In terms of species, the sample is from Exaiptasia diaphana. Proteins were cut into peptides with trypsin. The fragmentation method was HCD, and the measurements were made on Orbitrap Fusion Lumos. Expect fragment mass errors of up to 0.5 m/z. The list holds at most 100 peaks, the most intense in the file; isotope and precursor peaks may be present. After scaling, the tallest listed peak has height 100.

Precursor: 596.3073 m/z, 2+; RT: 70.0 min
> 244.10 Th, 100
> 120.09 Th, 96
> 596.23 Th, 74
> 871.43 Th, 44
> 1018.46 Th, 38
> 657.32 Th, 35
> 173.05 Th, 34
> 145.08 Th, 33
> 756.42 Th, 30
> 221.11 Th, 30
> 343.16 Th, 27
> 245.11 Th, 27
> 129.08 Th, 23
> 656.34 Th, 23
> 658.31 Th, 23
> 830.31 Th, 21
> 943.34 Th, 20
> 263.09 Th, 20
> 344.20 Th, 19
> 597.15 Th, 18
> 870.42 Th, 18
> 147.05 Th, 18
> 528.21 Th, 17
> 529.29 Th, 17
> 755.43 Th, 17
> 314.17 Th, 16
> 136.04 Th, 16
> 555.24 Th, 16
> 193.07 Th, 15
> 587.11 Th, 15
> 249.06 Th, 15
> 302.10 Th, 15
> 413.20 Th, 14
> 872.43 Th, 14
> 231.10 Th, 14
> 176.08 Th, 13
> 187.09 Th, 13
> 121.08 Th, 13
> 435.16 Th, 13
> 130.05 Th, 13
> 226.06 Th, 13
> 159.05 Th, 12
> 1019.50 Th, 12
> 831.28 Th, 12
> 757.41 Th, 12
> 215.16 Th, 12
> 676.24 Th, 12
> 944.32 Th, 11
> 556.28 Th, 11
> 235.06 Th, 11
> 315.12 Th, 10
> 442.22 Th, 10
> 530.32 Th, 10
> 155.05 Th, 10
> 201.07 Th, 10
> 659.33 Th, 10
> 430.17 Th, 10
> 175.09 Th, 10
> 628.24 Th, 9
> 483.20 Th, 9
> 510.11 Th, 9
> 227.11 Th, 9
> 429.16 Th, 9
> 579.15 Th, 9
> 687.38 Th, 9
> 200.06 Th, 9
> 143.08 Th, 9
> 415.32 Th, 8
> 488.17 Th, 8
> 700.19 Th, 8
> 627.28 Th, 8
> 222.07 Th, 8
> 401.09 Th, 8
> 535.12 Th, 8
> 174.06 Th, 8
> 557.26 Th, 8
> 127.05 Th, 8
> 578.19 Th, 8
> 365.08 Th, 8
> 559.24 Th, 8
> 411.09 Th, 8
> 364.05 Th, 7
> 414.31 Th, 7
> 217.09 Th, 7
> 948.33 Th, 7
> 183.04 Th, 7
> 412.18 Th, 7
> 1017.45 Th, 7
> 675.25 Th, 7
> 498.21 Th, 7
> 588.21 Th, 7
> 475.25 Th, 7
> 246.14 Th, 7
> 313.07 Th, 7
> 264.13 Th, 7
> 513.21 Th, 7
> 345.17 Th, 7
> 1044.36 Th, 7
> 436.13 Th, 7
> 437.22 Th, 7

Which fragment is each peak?
- y(1) +K, 147.05
- y(2) +P, 244.10
- y(3) +V, 343.16
- y(4) +W, 529.29
- y(7) +GED, 830.31
- y(8) +L, 943.34
- y(9) +T, 1044.36
- b(2) +FT, 249.06
- b(8), 948.33
- y(1)-H2O, 129.08
- y(2)-H2O, 226.06
- y(5)-NH3, 627.28
- b(2)-H2O, 231.10
- b(4)-H2O, 401.09
- a(2), 221.11
- a(9), 1017.45
- imm(W), 159.05
- y(8)+i, 944.32

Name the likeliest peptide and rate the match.
FTLGEDWVPK - very high

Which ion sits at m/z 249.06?
The signal at m/z 249.06 is annotated b(2): the first 2 residues (FT), charge 1+.